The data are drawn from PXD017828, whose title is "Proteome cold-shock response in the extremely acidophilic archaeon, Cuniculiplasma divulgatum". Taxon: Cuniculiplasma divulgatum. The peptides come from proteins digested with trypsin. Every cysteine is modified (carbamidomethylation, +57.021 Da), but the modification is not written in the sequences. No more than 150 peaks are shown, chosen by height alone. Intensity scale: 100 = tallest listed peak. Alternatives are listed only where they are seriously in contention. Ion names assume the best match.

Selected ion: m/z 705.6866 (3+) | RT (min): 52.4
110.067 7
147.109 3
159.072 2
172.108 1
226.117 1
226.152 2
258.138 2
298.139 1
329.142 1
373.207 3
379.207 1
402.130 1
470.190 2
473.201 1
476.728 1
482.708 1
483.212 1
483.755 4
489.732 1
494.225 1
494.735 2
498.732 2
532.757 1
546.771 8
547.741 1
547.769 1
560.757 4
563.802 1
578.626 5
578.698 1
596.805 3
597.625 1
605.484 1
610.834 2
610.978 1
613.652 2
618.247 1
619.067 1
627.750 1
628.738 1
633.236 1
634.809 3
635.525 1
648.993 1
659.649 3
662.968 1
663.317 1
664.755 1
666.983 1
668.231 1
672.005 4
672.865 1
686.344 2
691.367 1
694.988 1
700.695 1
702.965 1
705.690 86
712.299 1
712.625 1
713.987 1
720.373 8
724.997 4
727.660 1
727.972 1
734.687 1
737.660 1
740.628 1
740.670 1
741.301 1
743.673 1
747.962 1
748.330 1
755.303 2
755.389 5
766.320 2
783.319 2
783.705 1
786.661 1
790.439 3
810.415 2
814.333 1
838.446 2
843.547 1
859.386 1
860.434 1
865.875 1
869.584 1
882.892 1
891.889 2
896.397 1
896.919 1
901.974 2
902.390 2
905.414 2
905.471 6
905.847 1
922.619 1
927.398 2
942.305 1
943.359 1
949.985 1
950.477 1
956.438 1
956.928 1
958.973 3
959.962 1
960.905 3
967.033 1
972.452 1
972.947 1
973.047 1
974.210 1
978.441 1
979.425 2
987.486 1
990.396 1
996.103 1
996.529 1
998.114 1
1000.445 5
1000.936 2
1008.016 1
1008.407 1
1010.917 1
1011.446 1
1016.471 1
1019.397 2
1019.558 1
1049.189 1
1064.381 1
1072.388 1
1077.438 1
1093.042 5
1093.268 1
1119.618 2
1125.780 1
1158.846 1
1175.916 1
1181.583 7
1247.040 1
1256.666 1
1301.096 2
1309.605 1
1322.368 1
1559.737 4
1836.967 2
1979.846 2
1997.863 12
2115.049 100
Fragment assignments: y8+ at 790.439, y9+ +N(+0.98) at 905.471, y11+ +TL at 1119.618, y12+ +H at 1256.666, y18++ at 958.973, y19+++ +P at 672.005, b8+ at 859.386, b9++ +H at 498.732, b12++ +TLN(+0.98) at 663.317, y18-H2O++ at 949.985, b9-H2O+ at 978.441, b9-NH3+ at 979.425, b9-H2O++ at 489.732, precursor+++ at 705.690, precursor+ at 2115.049
Call: TPDGNQFVHTLN(+0.98)GTAIATTR - long shot
Measured neutral mass: 2114.038 Da